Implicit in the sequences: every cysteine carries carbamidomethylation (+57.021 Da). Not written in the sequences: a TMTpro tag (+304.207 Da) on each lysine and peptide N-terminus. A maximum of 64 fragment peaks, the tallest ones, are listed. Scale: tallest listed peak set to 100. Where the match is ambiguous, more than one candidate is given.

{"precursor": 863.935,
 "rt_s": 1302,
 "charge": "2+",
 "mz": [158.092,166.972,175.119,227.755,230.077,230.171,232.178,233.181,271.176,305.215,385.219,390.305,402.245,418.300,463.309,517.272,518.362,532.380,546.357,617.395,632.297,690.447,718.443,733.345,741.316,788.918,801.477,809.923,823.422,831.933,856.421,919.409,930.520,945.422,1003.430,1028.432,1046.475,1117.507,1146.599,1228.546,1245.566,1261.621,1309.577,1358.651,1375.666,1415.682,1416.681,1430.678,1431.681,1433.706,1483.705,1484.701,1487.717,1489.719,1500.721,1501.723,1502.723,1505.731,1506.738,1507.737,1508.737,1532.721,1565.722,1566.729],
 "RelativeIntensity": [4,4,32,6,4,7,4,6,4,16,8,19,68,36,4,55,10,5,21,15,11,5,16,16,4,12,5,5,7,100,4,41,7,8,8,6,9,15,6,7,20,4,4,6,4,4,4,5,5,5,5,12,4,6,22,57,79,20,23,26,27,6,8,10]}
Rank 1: LQATM[+15.9949]ETDDNIR (confidence 99%)
Elemental formula: C64[13C]7H120N18[15N]2O27S
Calculated mass: 1725.8528 Da
Matched intensity: 52%
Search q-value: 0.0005
From protein: Lipopolysaccharide-responsive and beige-like anchor protein (LRBA, P50851)
Stretches of unproven order: M5-E6, N10-I11
Fragment ions:
  158.092 y1-NH3
  175.119 y1
  271.176 y2-NH3
  305.215 cleaved tag
  385.219 y3-NH3
  390.305 a1
  402.245 y3
  418.300 b1
  517.272 y4
  518.362 a2
  546.357 b2
  617.395 b3
  632.297 y5
  690.447 a4
  718.443 b4
  733.345 y6
  801.477 b5-CH4SO
  831.933 p-CH4SO++
  930.520 b6-CH4SO
  945.422 y8-CH4SO
  1046.475 y9-CH4SO
  1117.507 y10-CH4SO
  1146.599 b8-CH4SO
  1245.566 y11-CH4SO
  1261.621 b9-CH4SO
  1309.577 y11
  1375.666 b10-CH4SO

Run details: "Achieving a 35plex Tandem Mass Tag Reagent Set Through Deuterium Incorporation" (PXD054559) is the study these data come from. This one is from Homo sapiens. Recorded for this sample: material: cells. The proteins were cleaved with trypsin. Fragmentation by HCD.